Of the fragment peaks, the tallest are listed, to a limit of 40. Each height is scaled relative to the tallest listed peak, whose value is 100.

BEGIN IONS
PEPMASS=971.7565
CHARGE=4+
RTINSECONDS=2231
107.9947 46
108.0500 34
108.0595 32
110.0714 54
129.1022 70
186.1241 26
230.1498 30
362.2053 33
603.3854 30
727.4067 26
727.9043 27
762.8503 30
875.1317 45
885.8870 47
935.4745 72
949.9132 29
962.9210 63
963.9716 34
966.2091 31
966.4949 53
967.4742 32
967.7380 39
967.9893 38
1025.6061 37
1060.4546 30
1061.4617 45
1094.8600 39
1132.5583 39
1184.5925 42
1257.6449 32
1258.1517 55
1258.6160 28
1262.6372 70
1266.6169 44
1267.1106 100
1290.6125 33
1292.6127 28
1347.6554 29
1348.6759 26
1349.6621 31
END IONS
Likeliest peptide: LFTKLVEGITLHPIYNKWDEHSPVMPAGQFPYR (confidence 60%)
Measured neutral mass: 3882.997 Da
Marked peaks:
110.0714: imm H
362.2053: b3
603.3854: b5
935.4745: y8
1257.6449: y32³⁺
1262.6372: y11
1266.6169: y21²⁺
1267.1106: y21²⁺ isotope
1349.6621: y12

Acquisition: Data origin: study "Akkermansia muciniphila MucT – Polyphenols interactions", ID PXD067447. The sample originates from Akkermansia muciniphila ATCC BAA-835. Sample conditions: strain: MucT (ATCC BAA-835); material: cells; medium: basal medium; treatment: vehicle control; time: 21 h. Protease for the digest: trypsin. Fragmentation by HCD; spectra measured on Orbitrap Exploris 480.